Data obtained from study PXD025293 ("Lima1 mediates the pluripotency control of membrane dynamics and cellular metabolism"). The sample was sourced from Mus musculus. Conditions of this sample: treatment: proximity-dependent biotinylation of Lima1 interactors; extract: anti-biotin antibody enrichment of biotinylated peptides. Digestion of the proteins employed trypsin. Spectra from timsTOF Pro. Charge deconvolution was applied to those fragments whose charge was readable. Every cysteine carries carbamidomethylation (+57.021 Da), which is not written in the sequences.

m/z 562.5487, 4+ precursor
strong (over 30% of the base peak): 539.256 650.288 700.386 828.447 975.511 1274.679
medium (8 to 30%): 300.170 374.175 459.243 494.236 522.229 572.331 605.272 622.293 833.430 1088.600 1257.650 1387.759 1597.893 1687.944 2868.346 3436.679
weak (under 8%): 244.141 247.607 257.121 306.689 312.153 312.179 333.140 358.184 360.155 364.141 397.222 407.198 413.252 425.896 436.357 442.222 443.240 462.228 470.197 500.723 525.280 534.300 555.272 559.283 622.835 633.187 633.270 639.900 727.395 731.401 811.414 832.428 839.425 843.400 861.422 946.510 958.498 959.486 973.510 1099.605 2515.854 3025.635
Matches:
1. SRDYQPLLWIFQQLFHR [99%]
Mods: none | Calculated monoisotopic mass: 2246.1749 Da | Precursor mass error: -4.1 ppm | Intensity explained: 66% | Species: Mus musculus | Observed mass: 2246.166 Da | Order not shown by the fragments: S1-R2, D3-Y4, H16-R17
Marked peaks: 650.288 b5; 975.511 y7; 1274.679 y9; 828.447 y6; 700.386 y5; 522.229 b4; 622.293 a5; 1088.600 y8; 1597.893 y12; 459.243 y3; 1257.650 y9-NH3; 374.175 b6++; 572.331 y4; 494.236 a4; 1387.759 y10; 300.170 internal LW; 958.498 y7-NH3; 633.270 b5-NH3; 413.252 internal LLW; 973.510 b8; 811.414 y6-NH3; 843.400 b7-NH3; 312.179 y2; 442.222 y3-NH3; 244.141 b2